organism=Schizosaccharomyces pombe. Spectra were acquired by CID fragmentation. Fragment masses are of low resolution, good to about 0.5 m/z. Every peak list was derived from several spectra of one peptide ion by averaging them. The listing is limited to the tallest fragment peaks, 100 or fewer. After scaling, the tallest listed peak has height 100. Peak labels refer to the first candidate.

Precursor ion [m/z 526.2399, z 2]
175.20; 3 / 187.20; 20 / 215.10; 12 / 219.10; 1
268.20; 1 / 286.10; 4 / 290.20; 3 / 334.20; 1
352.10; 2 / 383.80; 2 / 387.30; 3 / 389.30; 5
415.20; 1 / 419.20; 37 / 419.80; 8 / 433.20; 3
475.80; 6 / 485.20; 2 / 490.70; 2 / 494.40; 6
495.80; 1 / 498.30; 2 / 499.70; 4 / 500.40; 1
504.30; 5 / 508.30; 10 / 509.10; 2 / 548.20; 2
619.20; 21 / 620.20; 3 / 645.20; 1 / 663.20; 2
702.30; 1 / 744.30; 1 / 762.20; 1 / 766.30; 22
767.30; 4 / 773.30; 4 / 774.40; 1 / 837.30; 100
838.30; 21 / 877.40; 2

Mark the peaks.
175.20: y1 +R, 290.20: y2 +D, 389.30: y3 +V, 504.30: y4 +D, 619.20: y5 +D, 766.30: y6 +M[Oxidation], 837.30: y7 +A, 419.20: y7 2+, 475.80: y8 2+ +L, 215.10: b2 +TL, 286.10: b3 +A, 433.20: b4 +M[Oxidation], 548.20: b5 +D, 663.20: b6 +D, 877.40: b8 +VD, 187.20: a2, 620.20: y5 iso1, 767.30: y6 iso1, 838.30: y7 iso1

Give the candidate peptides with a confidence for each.
TLAM[Oxidation]DDVDR
Estimated confidence: 0.99

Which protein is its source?
Homocitrate synthase, mitochondrial (lys4, Q9Y823), residues 389 to 397.